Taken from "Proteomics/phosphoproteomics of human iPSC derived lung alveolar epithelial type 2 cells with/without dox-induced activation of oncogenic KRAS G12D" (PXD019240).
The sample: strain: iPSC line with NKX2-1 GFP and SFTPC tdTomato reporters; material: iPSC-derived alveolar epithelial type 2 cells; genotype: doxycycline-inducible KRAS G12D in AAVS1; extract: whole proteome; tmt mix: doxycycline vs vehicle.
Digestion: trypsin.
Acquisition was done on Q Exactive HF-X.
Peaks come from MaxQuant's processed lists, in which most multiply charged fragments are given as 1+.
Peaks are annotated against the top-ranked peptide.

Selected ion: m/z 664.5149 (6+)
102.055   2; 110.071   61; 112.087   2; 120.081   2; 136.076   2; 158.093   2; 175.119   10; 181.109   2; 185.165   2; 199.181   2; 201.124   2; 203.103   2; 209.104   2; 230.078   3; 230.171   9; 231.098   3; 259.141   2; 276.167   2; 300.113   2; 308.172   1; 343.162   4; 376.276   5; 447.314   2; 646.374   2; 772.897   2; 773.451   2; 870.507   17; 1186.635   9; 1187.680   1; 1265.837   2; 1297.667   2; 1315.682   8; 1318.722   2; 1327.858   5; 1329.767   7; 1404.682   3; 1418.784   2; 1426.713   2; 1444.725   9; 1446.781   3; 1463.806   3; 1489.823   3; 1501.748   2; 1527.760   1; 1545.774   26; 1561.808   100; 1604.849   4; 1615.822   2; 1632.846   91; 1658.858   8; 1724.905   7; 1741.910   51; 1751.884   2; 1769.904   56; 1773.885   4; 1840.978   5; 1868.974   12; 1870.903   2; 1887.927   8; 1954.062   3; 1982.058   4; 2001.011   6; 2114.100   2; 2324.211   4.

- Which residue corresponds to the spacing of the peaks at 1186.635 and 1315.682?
  Subtraction gives 129.047, which matches the residue mass of glutamate (E) (129.043).

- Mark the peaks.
  102.055 -> imm(E), 110.071 -> imm(H), 112.087 -> imm(R-NH3), 158.093 -> y1-NH3, 175.119 -> y1, 181.109 -> int AH-CO, 201.124 -> int SL, 203.103 -> int TE-CO, 209.104 -> int AH, 230.078 -> int ND, 230.171 -> tag ion, 231.098 -> int TE, 259.141 -> y2-NH3, 276.167 -> y2, 308.172 -> int AHV, 343.162 -> int LND, 772.897 -> b9-NH3^2+, 773.451 -> y7, 870.507 -> y8, 1186.635 -> y10, 1187.680 -> b6, 1297.667 -> y11-H2O, 1315.682 -> y11, 1318.722 -> b7, 1418.784 -> a8, 1426.713 -> y12-H2O, 1444.725 -> y12, 1446.781 -> b8, 1527.760 -> y13-H2O, 1545.774 -> y13, 1561.808 -> b9, 1604.849 -> a10, 1615.822 -> b10-NH3, 1632.846 -> b10, 1658.858 -> y14, 1741.910 -> a11, 1751.884 -> b11-H2O, 1769.904 -> b11, 1773.885 -> y15, 1840.978 -> a12, 1868.974 -> b12, 1870.903 -> y16-NH3, 1887.927 -> y16, 1954.062 -> a13, 1982.058 -> b13, 2001.011 -> y17, 2114.100 -> y18, 2324.211 -> b16

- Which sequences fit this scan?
  1. [TMT6plex]-K[TMT6plex]GEREEMQDAHVILNDITEEC[Carbamidomethyl]RPPSSLITR (0.99)